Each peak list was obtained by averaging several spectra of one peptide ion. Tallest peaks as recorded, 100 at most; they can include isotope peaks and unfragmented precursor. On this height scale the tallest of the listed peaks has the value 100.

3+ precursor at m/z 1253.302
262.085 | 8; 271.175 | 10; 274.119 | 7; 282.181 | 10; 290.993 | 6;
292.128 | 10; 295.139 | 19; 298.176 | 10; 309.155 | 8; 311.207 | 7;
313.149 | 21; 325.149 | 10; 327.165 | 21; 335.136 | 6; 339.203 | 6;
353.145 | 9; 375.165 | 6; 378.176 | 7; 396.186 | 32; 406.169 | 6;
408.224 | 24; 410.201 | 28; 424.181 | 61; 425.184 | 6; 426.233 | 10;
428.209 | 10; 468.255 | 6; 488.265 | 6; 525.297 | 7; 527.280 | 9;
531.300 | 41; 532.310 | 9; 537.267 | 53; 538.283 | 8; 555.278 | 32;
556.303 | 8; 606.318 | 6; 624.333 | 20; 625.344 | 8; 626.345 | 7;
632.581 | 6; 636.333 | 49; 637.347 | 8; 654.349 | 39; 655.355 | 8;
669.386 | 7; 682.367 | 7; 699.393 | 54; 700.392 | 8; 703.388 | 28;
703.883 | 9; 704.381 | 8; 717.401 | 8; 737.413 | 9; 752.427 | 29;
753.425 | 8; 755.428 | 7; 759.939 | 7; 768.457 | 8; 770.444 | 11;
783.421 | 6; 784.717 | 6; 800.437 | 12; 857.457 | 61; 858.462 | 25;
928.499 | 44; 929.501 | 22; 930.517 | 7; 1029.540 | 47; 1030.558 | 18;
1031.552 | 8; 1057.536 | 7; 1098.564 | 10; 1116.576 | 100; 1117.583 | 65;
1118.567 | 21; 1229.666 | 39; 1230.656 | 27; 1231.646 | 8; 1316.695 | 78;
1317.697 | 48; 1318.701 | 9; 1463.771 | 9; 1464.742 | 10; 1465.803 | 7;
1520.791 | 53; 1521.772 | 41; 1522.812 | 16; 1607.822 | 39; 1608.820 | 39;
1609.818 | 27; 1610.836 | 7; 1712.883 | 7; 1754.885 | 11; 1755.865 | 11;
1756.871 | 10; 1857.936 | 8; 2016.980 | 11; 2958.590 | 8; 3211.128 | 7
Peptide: ESGPALVKPTQTLTLTC(+57.02)TFSGFSLSTAGM(+57.02)SVGWIR
Conf.: 60%
Other candidates: none found
Fragment annotation:
y(2)-NH3	271.18
int. FSG-H2O	274.12
int. PAL	282.18
int. FSG	292.13
int. PTQ-H2O	309.16
int. SGPA	313.15
int. PTQ	327.17
int. GPAL	339.20
b(4)-H2O	353.15
int. LTC(+57.02)	375.17
b(5)-H2O	424.18
b(5)-H2O isotope	425.18
int. PTQT	428.21
a(6)	527.28
y(4)	531.30
y(4) isotope	532.31
b(6)-H2O	537.27
b(6)	555.28
a(7)	626.35
b(7)-H2O	636.33
b(7)-H2O isotope	637.35
b(7)	654.35
b(7) isotope	655.36
y(6)-H2O	699.39
y(6)-H2O isotope	700.39
b(14)-H2O++	703.39
b(14)-H2O++ isotope	703.88
b(14)-H2O++ 2nd isotope	704.38
y(6)	717.40
b(15)-H2O++	759.94
y(10)-H2O	1116.58
y(10)-H2O isotope	1117.58
y(12)-H2O	1316.70
y(12)-H2O isotope	1317.70
y(12)-H2O 2nd isotope	1318.70
y(15)-H2O	1607.82
y(15)-H2O isotope	1608.82
y(15)-H2O 2nd isotope	1609.82
y(15)-H2O 3rd isotope	1610.84
y(16)	1712.88

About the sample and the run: Method used for fragmentation: HCD.